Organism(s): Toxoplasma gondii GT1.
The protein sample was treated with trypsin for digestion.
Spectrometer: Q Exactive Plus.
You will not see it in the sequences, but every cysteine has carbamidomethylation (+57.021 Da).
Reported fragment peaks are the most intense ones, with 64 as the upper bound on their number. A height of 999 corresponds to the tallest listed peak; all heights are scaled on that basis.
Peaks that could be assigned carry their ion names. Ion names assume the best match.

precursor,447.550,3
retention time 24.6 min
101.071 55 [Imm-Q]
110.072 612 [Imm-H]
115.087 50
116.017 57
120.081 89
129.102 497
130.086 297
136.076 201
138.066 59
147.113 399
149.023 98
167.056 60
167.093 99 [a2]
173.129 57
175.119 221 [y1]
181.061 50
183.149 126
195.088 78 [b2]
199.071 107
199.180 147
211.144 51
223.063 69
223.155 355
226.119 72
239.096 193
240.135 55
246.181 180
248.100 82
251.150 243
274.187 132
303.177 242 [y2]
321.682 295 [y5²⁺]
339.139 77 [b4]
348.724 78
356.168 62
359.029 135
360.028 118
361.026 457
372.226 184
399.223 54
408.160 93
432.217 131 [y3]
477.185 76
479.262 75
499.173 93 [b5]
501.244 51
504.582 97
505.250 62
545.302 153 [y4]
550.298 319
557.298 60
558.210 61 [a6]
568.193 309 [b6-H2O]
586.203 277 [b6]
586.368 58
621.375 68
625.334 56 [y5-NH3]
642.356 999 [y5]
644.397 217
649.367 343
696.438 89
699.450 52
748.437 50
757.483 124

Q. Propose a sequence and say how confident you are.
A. HGGSCSIPLEQR
Conf.: 99%

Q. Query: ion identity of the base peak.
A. m/z 642.356 is identified as y5, representing the last 5 residues (PLEQR), charge 1+.

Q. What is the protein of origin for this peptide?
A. Tsp1 domain TSP12 (Precursor),related protein (TGGT1_279420, S7UHN0), residues 1124 to 1135.